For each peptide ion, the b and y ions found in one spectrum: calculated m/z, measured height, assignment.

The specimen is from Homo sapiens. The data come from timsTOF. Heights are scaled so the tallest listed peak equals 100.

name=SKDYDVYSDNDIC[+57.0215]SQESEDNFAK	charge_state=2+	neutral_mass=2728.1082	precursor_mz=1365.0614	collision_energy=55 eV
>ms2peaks
479.261 100% y4
594.288 39% y5
723.331 74% y6
810.363 70% y7
958.415 67% b8

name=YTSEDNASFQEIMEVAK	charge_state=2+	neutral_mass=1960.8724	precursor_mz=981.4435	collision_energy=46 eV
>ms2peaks
265.118 53% b2
317.218 62% y3
446.261 100% y4
577.301 41% y5
596.220 54% b5
690.385 18% y6
710.263 71% b6
781.300 65% b7
819.428 23% y7
947.487 43% y8
1094.555 15% y9
1143.459 15% b10
1181.587 35% y10
1366.667 28% y12
1385.586 18% b12
1610.737 25% y14

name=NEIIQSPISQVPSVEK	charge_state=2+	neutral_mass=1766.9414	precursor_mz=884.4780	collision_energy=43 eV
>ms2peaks
244.093 35% b2
276.155 48% y2
357.177 55% b3
375.224 48% y3
470.261 71% b4
559.309 48% y5
598.320 100% b5
658.377 61% y6
685.352 64% b6
782.404 34% b7
786.436 24% y7
873.468 69% y8
895.488 39% b8
982.520 15% b9
986.552 15% y9
1083.604 15% y10
1110.579 70% b10
1170.636 78% y11
1209.647 37% b11
1298.695 40% y12
1411.779 61% y13

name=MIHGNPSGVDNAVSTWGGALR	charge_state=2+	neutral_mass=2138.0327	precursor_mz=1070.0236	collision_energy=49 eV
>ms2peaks
382.191 53% b3
439.212 8% b4
553.255 100% b5
650.308 27% b6
847.442 57% y8
1292.605 9% b13
1586.792 42% y16

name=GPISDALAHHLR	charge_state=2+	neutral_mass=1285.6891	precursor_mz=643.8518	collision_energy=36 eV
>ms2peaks
288.203 29% y2
425.262 100% y3
470.225 51% b5
541.262 42% b6
562.321 8% y4
633.358 47% y5
654.346 43% b7
746.442 31% y6
817.479 53% y7
862.442 55% b9
932.506 46% y8
1019.538 55% y9
1132.622 32% y10

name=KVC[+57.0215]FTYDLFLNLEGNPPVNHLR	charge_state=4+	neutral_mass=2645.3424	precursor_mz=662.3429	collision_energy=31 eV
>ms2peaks
416.743 60% y7++
425.262 23% y3
587.784 100% b9++
623.339 78% y11++
636.317 45% b5
644.326 96% b10++
735.426 48% y6
832.479 57% y7
1003.543 44% y9
1027.492 53% b8

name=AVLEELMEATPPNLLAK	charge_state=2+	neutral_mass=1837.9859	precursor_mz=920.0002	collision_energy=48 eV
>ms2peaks
331.234 13% y3
413.239 24% b4
542.282 34% b5
558.361 23% y5
655.366 28% b6
655.414 19% y6
752.466 100% y7
786.407 24% b7
853.514 21% y8
915.449 28% b8
924.551 25% y9
1053.594 34% y10
1087.534 26% b10
1184.634 40% y11

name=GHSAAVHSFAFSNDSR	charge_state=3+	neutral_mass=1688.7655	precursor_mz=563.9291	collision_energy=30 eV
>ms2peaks
262.151 40% y2
282.120 94% b3
330.664 50% b7++
374.180 60% b8++
424.194 29% b5
447.714 53% b9++
472.217 5% y8++
491.221 26% y4
523.262 31% b6
578.253 41% y5
584.263 25% y10++
725.321 100% y6
748.350 50% y14++
796.358 39% y7
943.427 30% y8
965.459 10% b10
1030.459 79% y9

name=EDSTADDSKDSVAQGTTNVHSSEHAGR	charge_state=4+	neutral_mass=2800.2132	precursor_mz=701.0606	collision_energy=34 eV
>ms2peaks
245.077 92% b2
332.109 87% b3
372.175 100% y7++
440.236 74% y4
490.239 58% y9++
597.784 38% y11++
625.755 50% b12++
648.308 74% y12++
656.311 75% y6
676.819 72% y13++
740.848 58% y14++
743.343 76% y7
825.901 94% y16++
880.402 37% y8
926.930 39% y18++
1092.007 44% y21++
1093.513 43% y10
1295.609 50% y12

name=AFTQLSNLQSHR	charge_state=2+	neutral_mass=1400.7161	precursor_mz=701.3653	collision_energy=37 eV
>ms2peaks
312.178 29% y2
320.160 17% b3
399.210 38% y3
448.219 22% b4
527.268 16% y4
561.303 13% b5
640.353 10% y5
648.335 36% b6
754.395 26% y6
762.378 29% b7
841.427 100% y7
954.512 29% y8
1082.570 42% y9
1183.618 17% y10

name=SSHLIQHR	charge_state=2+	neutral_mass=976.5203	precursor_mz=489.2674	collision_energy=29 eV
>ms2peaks
312.130 45% b3
425.214 100% b4
440.236 71% y3
553.320 44% y4
666.405 76% y5
803.464 35% y6
890.495 83% y7

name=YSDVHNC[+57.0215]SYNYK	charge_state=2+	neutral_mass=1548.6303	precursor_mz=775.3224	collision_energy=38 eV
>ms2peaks
310.176 93% y2
366.130 76% b3
587.282 30% y4
602.257 64% b5
716.300 42% b6
834.345 33% y6
876.331 83% b7
948.388 75% y7
963.362 100% b8
1085.447 32% y8
1240.469 13% b10

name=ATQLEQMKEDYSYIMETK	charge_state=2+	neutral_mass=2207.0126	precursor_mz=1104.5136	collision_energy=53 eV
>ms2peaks
248.160 38% y2
508.244 100% y4
543.277 78% b5
621.328 47% y5
671.336 55% b6
871.423 71% y7
1034.486 90% y8
1149.513 42% y9
1174.541 29% b10
1406.651 27% y11